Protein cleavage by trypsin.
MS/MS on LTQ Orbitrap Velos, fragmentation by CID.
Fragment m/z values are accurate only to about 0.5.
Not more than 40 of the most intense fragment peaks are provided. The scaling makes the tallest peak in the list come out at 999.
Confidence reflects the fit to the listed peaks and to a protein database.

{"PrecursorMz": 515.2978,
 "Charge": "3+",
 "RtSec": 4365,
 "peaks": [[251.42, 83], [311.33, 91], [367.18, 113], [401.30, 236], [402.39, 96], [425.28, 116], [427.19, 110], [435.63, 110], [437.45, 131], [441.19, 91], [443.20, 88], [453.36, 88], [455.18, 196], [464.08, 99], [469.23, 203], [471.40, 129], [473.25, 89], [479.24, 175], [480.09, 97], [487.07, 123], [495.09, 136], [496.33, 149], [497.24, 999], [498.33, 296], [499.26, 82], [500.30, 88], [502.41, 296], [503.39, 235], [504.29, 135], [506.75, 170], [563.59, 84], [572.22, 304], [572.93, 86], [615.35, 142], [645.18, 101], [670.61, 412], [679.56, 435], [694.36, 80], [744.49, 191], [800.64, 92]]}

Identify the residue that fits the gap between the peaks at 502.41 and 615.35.
Measured gap 112.94 versus residue mass 113.08: a match to leucine or isoleucine (L/I).

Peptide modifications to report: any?
No reportable modification.

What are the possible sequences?
1) SVVDPFVGQLTILR (99%)

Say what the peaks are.
y12++ 679.56
y12-H2O++ 670.61
b11++ or y10++ 572.22
y4 502.41
b7 744.49
y5 615.35
y7 800.64
b11-H2O++ or y10-H2O++ 563.59

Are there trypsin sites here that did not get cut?
Missed cleavages: none.

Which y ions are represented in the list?
y4, y5, y7 and y12.

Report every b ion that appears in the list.
b7.

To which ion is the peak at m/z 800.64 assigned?
The identity of the m/z 800.64 peak is y7: the last 7 residues (GQLTILR), charge 1+.